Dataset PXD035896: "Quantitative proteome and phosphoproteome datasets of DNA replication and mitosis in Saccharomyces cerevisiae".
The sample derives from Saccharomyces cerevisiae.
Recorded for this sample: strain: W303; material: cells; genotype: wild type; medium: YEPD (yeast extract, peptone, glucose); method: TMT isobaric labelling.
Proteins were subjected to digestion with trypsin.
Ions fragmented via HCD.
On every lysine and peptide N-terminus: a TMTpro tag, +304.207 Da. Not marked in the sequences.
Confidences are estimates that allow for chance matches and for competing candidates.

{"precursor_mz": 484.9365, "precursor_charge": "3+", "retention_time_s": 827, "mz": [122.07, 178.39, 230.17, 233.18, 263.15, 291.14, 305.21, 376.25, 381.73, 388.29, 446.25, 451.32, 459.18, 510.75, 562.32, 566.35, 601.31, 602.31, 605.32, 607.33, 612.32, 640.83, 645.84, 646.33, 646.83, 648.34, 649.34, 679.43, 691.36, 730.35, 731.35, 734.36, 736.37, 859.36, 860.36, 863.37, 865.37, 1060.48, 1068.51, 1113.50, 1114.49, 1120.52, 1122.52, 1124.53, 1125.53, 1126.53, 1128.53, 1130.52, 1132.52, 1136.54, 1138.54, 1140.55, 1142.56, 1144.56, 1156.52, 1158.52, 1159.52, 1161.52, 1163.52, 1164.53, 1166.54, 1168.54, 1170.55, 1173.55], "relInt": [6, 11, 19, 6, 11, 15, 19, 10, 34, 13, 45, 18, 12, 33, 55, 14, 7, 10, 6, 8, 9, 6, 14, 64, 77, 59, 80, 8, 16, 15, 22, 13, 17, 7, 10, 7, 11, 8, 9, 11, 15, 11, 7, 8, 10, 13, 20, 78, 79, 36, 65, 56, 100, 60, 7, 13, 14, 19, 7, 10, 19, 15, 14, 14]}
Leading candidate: no reliable match
Measured neutral mass: 1451.788 Da